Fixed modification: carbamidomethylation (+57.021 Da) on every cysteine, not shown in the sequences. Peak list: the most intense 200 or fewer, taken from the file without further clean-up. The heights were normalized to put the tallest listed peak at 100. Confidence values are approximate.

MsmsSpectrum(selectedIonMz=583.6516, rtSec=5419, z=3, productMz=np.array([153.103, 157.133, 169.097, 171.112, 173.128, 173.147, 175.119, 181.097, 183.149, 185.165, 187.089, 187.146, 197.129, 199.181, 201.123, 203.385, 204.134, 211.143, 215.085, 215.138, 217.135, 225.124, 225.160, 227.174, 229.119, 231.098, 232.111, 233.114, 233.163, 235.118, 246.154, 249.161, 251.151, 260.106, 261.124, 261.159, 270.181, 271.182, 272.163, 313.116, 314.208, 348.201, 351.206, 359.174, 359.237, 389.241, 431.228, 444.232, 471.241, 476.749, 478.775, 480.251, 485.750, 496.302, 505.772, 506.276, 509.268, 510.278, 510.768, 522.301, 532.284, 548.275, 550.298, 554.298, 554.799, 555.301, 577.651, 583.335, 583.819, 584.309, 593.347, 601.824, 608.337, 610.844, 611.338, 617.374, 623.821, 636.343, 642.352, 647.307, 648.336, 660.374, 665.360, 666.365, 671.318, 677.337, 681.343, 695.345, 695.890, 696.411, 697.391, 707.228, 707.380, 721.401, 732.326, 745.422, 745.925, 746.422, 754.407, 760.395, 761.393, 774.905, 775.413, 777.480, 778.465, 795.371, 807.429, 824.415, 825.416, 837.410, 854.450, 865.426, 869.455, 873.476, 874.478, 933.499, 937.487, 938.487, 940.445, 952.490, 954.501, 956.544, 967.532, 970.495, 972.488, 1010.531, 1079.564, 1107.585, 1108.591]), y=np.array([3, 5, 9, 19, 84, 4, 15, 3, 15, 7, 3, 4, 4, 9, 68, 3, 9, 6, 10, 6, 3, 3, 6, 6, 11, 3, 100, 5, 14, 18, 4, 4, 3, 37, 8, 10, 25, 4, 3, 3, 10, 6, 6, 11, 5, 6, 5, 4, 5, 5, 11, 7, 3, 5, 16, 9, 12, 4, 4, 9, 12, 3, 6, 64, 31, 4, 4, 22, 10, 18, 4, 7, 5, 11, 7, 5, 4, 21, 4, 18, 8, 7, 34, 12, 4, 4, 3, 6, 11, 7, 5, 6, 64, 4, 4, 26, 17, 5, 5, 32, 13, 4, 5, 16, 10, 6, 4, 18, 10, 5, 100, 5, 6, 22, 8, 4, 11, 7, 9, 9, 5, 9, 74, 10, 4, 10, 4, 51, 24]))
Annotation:
* 175.119 = y1+ +R
* 431.228 = y5+
* 532.284 = y6+ +T
* 647.307 = y7+ +D
* 760.395 = y8+ +L
* 873.476 = y9+ +I
* 1010.531 = y10+ +H
* 505.772 = y10++
* 1107.585 = y11+ +P
* 554.298 = y11++
* 610.844 = y12++ +L
* 660.374 = y13++ +V
* 695.890 = y14++ +A
* 745.422 = y15++ +V
* 260.106 = b2+ +CV
* 359.174 = b3+ +V
* 642.352 = b6+ +AVL
* 601.824 = y12-H2O++
* 721.401 = b7-H2O+
* 232.111 = a2+
* 577.651 = p-H2O+++
* 270.181 = int VVA
* 348.201 = int LPH
* 233.114 = a2+ M+1
* 271.182 = int VVA M+1
* 506.276 = y10++ M+1
* 554.799 = y11++ M+1
* 555.301 = y11++ M+2
* 745.925 = y15++ M+1
* 746.422 = y15++ M+2
* 761.393 = y8+ M+1
* 874.478 = y9+ M+1
* 1108.591 = y11+ M+1
Rank 1: CVVAVLPHILDTGAAGR
P(correct): 0.99
Other contenders: n/a
Chemical formula: C76H129N23O22S | Calculated mass: 1747.9403 Da | Mass error: -4.2 ppm | Explained intensity: 37% | Bond coverage: 12 of 16 | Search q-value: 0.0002

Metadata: Species of origin: Cricetulus griseus. Sample details: strain: CHO-K1 (monoclonal antibody producing); material: cells; medium: SFM-II; treatment: temperature shift to 31 °C. Digestion enzyme: trypsin. Instrument used: Orbitrap Eclipse. Fragmentation used: HCD.